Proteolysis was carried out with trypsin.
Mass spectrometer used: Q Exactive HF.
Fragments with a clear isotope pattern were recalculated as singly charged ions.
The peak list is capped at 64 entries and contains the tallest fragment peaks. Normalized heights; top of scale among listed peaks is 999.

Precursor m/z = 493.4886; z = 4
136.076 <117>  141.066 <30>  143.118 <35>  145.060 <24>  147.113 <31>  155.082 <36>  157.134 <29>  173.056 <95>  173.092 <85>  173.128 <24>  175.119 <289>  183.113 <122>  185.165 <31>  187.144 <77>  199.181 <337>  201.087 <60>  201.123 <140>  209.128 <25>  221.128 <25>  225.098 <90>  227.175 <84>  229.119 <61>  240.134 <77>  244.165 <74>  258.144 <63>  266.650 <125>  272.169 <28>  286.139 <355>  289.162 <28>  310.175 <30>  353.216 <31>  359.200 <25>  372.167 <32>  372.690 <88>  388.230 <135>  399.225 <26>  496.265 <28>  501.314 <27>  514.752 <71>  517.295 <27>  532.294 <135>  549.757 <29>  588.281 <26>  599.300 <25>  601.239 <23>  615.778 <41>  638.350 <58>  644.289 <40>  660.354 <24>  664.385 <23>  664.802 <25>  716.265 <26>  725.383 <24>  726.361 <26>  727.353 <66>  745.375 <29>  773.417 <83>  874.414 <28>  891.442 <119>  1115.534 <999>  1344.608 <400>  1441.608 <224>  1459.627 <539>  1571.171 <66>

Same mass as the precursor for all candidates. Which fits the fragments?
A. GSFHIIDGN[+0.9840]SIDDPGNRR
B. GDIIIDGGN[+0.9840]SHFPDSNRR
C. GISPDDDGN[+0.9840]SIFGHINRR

Selected: B, GDIIIDGGN[+0.9840]SHFPDSNRR.

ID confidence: very high, 98%
Ions assigned: [(1115.534, "y9"), (1459.627, "y13"), (1344.608, "y12"), (286.139, "b3"), (199.181, "int(II-CO)"), (175.119, "y1"), (1441.608, "y13-H2O"), (201.123, "int(DI-CO)"), (532.294, "y4"), (266.650, "y4 2+"), (891.442, "y7"), (173.056, "b2"), (225.098, "int(SH)"), (372.690, "y6 2+"), (227.175, "int(II)"), (514.752, "y8 2+"), (727.353, "y6-NH3"), (258.144, "a3"), (229.119, "int(DI)"), (615.778, "y10 2+"), (644.289, "y11 2+"), (372.167, "int(SHF)"), (549.757, "y9-NH3 2+"), (874.414, "y7-NH3"), (726.361, "y6-H2O"), (399.225, "b4"), (145.060, "a2")]